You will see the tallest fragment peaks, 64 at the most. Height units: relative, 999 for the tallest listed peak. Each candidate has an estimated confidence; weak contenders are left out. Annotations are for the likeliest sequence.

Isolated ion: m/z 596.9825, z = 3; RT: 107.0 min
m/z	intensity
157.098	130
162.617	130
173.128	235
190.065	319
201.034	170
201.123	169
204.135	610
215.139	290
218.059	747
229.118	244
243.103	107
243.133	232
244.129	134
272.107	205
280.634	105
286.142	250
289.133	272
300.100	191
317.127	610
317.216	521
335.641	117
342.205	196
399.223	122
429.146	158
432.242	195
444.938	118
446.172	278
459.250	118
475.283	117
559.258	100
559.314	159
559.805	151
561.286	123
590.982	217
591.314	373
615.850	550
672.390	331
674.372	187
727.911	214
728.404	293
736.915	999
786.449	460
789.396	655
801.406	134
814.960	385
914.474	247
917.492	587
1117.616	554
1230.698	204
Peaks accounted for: 204.14: y2 +GK, 317.22: y3 +L, 432.24: y4 +D, 561.29: y5 +E, 674.37: y6 +L, 789.40: y7 +D, 917.49: y8 +K, 459.25: y8++, 1117.62: y10 +SL, 559.31: y10++, 1230.70: y11 +I, 615.85: y11++, 672.39: y12++ +I, 736.92: y13++ +E, 786.45: y14++ +V, 814.96: y15++ +G, 218.06: b2 +C(cam)G, 317.13: b3 +V, 446.17: b4 +E, 559.26: b5 +I, 727.91: y13-H2O++, 728.40: y13-NH3++, 190.07: a2, 289.13: a3, 590.98: prec-H2O+++, 591.31: prec-NH3+++, 157.10: internal GV, 173.13: internal IS-CO, 201.12: internal IS, 215.14: internal EI-CO, 229.12: internal VE, 243.13: internal EI, 244.13: internal KD, 286.14: internal GVE, 399.22: internal GVEI
Proposed peptide: C(cam)GVEIISLKDLEDLGK (99%)
PTMs: carbamidomethylation on C1
Elemental formula: C77H133N19O27S
Monoisotopic mass: 1787.9339 Da
Precursor error: -4.6 ppm
Measured neutral mass: 1787.926 Da
Order not shown by the fragments: S7-L8, G15-K16

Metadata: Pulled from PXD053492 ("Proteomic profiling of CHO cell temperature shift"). The sample was prepared from Cricetulus griseus. Conditions of this sample: strain: CHO-K1 (monoclonal antibody producing); material: cells; medium: SFM-II; treatment: 37 °C (no shift). For digestion, trypsin was used. Fragmentation was carried out by HCD, with Orbitrap Eclipse as the instrument.